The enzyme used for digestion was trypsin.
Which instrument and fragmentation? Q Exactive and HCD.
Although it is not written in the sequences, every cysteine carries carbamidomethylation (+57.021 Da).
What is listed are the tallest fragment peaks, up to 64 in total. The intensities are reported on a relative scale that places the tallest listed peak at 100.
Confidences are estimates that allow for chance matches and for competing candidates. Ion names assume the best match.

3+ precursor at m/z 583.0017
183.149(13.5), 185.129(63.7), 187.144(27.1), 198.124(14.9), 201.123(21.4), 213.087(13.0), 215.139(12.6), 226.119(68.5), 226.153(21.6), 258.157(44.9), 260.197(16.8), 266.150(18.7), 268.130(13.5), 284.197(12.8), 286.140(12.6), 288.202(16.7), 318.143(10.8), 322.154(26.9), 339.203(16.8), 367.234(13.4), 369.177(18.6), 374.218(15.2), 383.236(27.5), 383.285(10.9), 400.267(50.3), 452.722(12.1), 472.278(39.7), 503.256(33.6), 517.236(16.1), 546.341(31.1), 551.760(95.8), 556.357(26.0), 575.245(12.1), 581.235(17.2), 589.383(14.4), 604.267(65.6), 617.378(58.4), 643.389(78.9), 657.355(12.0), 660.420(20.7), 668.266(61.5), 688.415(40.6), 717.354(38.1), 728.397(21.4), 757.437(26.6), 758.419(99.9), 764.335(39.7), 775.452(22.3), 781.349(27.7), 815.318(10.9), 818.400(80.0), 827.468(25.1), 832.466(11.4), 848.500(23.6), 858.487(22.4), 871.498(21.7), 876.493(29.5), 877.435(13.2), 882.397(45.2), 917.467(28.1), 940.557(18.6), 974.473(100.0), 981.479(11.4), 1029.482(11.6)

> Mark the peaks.
* 383.236 = y3-NH3
* 400.267 = y3
* 546.341 = b4
* 556.357 = y5
* 589.383 = a5
* 617.378 = b5
* 643.389 = y6
* 660.420 = a6
* 688.415 = b6
* 757.437 = b7-H2O
* 758.419 = y7
* 775.452 = b7
* 848.500 = a8
* 858.487 = b8-H2O
* 871.498 = y8
* 876.493 = b8

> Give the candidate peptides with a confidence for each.
- RLIYAASTLDSGVPKR, probability 99%

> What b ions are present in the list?
b4, b5, b6, b7 and b8.